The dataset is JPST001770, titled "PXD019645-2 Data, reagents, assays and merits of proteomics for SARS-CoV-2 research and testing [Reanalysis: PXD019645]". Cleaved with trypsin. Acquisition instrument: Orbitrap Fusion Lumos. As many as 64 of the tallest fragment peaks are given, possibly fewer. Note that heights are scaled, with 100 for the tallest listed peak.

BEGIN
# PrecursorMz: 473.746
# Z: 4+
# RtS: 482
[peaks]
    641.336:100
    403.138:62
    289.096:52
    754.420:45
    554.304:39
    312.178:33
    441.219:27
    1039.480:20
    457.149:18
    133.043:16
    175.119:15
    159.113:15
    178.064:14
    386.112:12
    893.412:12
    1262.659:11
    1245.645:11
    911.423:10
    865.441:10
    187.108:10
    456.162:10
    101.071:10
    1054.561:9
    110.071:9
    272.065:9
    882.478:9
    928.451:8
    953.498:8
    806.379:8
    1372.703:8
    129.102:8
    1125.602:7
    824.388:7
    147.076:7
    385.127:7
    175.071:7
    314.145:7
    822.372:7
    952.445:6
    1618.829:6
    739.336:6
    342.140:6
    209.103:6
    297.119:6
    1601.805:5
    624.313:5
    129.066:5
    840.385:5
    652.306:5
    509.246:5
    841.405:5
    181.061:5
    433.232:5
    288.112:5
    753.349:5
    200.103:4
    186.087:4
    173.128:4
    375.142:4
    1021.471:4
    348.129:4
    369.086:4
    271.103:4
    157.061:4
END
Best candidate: VSSDLQHATAQLSLEHR
Confidence in the match: 99%
Not ruled out: none
Mods: none
Molecular formula: C79H130N26O28
Intensity explained: 49%
Backbone bonds with an ion: 12 of 16
Neutral mass: 1890.955 Da
Ions assigned:
| m/z | ion |
|---|---|
| 175.119 | y(1) |
| 312.178 | y(2) |
| 441.219 | y(3) |
| 554.304 | y(4) |
| 641.336 | y(5) |
| 754.420 | y(6) |
| 882.478 | y(7) |
| 1054.561 | y(9) |
| 1125.602 | y(10) |
| 1262.659 | y(11) |
| 1618.829 | y(14) |
| 187.108 | b(2) |
| 624.313 | y(5)-NH3 |
| 433.232 | y(7)-NH3^2 |
| 1372.703 | y(12)-H2O |
| 1601.805 | y(14)-NH3 |
| 159.113 | a(2) |
| 147.076 | internal-SS-CO |
| 157.061 | internal-SS-H2O |
| 175.071 | internal-SS |
| 200.103 | internal-AQ |
| 209.103 | internal-HA |
| 101.071 | imm Q |
| 110.071 | imm H |